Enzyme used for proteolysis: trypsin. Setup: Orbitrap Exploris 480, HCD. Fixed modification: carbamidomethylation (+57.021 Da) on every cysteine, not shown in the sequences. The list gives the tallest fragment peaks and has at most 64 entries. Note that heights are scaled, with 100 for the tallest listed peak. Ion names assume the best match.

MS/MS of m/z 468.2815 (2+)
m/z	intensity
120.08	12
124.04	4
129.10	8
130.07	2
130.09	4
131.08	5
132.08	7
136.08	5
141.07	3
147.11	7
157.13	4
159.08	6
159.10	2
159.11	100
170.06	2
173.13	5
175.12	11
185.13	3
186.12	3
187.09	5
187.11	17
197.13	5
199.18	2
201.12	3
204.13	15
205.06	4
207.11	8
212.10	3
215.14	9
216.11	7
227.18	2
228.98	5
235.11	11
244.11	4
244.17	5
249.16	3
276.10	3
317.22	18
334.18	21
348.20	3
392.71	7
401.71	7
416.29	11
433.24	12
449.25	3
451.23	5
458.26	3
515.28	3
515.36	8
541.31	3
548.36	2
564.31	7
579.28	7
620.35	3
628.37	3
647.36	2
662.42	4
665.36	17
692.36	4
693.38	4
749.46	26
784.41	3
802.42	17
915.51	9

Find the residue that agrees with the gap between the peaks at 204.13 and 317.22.
For a gap of 113.09, the match is leucine or isoleucine (L/I), with residue mass 113.08.

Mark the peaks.
y1 147.11, y2 204.13, y3 317.22, y4 416.29, y5 515.36, y6 662.42, y7 749.46, b2 187.11, y1-H2O 129.10, y1-NH3 130.09, y2-H2O 186.12, a2 159.11, internal SF-CO 207.11, internal SF 235.11, internal VSF 334.18, internal VSFV 433.24, imm F 120.08

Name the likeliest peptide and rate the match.
SVSFVVLGK (prob. 99%)
Likely also present: TGM[+15.9949]ALLHTLFER (3+), giving y1 175.12, y3 451.23, y4 564.31, y5 665.36, y6 802.42, y7 915.51